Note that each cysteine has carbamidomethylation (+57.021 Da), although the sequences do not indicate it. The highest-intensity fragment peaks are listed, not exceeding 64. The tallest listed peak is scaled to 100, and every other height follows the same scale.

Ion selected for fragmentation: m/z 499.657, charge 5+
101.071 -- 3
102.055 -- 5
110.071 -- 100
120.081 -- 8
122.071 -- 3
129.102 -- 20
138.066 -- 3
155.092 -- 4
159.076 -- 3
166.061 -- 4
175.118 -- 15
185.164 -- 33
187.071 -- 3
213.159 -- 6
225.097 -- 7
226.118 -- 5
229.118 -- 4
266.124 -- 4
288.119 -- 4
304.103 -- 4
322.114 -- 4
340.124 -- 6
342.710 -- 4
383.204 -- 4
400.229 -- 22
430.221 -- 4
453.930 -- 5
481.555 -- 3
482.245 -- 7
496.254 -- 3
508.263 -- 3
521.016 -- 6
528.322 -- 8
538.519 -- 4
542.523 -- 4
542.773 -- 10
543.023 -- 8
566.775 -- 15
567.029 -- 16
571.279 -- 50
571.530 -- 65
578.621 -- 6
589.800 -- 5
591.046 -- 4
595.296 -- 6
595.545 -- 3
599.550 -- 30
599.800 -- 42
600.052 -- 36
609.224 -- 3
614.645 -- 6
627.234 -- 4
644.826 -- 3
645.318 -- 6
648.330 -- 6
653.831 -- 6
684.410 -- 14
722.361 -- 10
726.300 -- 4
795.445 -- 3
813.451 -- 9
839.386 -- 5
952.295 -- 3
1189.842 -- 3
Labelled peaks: 175.118 -> y1 | 400.229 -> y3 | 528.322 -> y4 | 684.410 -> y6 | 342.710 -> y6(2+) | 813.451 -> y7 | 589.800 -> y11(2+) | 653.831 -> y12(2+) | 722.361 -> y13(2+) | 614.645 -> y17(3+) | 648.330 -> y18(3+) | 213.159 -> b2 | 839.386 -> b8 | 383.204 -> y3-NH3 | 795.445 -> y7-H2O | 644.826 -> y12-H2O(2+) | 645.318 -> y12-NH3(2+) | 185.164 -> a2 | 496.254 -> prec-NH3(5+) | 288.119 -> int TGE | 322.114 -> int DSH-H2O | 340.124 -> int DSH | 101.071 -> Imm-Q | 102.055 -> Imm-E | 110.071 -> Imm-H
Match: VIDSHTGEVLHQGNGHEGVKPQR - 0.99
PTMs: none; Calculated mass: 2493.2473 Da; Matched intensity: 41%; Bonds covered: 12 of 22; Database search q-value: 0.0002; Measured neutral mass: 2493.249 Da; Order not shown by the fragments: V1-I2, D3-H5, G7-E8, V9-L10, G13-H16, G18-V19, P21-Q22

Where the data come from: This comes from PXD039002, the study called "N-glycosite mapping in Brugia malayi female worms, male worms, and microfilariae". The sample material stems from Brugia malayi. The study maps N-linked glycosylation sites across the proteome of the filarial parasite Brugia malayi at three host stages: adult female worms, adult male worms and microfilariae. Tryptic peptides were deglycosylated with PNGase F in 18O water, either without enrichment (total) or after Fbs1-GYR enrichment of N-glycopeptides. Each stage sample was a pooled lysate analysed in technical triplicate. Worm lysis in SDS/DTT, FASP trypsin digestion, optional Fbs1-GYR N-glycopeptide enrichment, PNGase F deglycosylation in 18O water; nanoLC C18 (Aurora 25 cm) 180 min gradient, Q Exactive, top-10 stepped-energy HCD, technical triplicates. Experimental condition: material: whole worms; time: adult male; treatment: PNGase F deglycosylation in 18O water; extract: total tryptic peptides (no enrichment). Proteins were subjected to digestion with trypsin. Instrument used: Q Exactive.